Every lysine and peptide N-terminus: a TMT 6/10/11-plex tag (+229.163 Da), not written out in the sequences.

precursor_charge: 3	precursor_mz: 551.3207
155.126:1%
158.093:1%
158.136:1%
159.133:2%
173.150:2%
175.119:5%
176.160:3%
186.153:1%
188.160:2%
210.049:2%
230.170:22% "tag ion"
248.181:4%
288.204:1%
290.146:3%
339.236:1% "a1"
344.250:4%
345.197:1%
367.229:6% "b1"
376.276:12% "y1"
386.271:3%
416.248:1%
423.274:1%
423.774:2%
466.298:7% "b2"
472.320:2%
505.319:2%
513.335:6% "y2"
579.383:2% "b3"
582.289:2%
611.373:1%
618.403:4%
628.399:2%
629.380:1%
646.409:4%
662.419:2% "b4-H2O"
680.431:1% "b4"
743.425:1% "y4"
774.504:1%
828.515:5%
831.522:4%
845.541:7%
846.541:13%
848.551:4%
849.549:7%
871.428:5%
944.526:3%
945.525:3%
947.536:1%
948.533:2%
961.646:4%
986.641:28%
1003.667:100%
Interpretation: HVITTQTEHK
How sure: fairly high
Other candidates: none close
Mods: only the fixed ones; Chemical formula: C67[13C]8H124N18[15N]2O21; Intensity explained: 20%; Observed mass: 1650.940 Da; Residues whose order the peaks leave open: T5-Q6, T7-E8

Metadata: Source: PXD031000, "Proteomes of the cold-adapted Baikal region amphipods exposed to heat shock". Conditions of this sample: organism: Eulimnogammarus cyaneus; material: whole body; mixed conditions: heat shock (24.6 °C, 24 h), control 6 °C before and after exposition, pooled reference. Protease: trypsin. Which instrument? Q Exactive. These are deconvoluted peaks, so an ion of higher charge, the precursor included, can appear at its 1+ m/z.